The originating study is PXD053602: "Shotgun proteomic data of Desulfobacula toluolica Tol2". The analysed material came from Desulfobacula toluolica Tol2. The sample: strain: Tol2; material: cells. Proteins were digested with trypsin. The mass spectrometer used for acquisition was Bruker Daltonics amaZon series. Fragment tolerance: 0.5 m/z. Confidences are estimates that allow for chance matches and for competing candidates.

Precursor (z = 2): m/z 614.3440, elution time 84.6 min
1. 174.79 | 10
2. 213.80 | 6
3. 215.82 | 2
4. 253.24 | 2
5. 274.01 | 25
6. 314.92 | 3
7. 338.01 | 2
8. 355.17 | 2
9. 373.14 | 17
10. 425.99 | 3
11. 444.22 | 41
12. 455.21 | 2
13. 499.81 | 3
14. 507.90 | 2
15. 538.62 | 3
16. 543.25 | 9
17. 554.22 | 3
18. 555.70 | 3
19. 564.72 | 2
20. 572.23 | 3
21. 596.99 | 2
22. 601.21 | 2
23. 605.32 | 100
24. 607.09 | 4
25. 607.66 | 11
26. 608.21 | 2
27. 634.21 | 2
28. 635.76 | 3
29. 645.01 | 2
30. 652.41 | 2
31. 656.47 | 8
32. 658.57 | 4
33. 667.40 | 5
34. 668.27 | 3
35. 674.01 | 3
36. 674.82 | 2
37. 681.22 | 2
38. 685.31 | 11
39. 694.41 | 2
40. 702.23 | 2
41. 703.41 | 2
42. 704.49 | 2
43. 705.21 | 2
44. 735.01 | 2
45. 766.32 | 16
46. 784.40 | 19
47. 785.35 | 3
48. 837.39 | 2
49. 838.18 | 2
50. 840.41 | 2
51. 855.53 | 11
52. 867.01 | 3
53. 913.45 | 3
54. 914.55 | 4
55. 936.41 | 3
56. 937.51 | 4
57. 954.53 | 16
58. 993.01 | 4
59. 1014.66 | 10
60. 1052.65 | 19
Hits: {"VNTEQLVAVVR": "99%"}
Modifications: none | Molecular formula: C53H94N16O17 | Share of listed intensity explained: 72% | Bonds covered: 7 of 10 | Protein match: Electron transfer flavoprotein subunit alpha (bamP, K0NFR0) | Protein's organism: Desulfobacula toluolica | Precursor neutral mass: 1226.673 Da
What each peak is: 174.79 (y1), 274.01 (y2), 314.92 (b3), 355.17 (y3-H2O), 373.14 (y3), 444.22 (y4 or b4), 543.25 (y5), 554.22 (b5-H2O), 572.23 (b5), 605.32 (parent-H2O++), 656.47 (y6), 667.40 (b6-H2O), 685.31 (b6), 766.32 (b7-H2O), 784.40 (b7 or y7), 855.53 (b8), 913.45 (y8), 936.41 (b9-H2O), 937.51 (b9-NH3), 954.53 (b9), 1014.66 (y9)